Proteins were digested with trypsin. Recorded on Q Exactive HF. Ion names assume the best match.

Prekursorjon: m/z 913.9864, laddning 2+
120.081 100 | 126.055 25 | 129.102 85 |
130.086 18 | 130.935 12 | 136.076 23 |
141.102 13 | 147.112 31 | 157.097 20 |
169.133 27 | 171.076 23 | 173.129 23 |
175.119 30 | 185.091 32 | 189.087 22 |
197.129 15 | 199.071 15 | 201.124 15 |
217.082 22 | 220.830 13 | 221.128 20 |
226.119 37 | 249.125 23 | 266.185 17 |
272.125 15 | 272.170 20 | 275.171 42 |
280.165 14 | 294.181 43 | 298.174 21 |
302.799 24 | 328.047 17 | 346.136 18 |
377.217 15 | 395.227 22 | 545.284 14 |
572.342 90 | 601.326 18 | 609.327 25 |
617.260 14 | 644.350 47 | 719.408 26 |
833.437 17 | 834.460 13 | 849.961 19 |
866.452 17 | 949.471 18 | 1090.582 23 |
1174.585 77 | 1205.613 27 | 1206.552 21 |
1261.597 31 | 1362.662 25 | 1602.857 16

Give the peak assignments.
[(147.112, "y1 +K"), (275.171, "y3 +GA"), (572.342, "y6 +PSL"), (719.408, "y7 +F"), (833.437, "y8 +N"), (1090.582, "y10 +EK"), (1205.613, "y11 +D"), (849.961, "y16++"), (226.119, "b3 +GAP"), (129.102, "y1-H2O"), (130.086, "y1-NH3"), (201.124, "y2-NH3"), (280.165, "int(PVT-H2O)"), (294.181, "int(PPV)"), (298.174, "int(PVT)"), (395.227, "int(PPVT)"), (609.327, "int(PPVTVD)"), (120.081, "Imm-F")]

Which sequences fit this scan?
GAPPVTVDEKNFPSLGAK
Confidence in the match: near certain

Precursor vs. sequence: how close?
The calculated value is m/z 913.9860, and the resulting error is +0.5 ppm.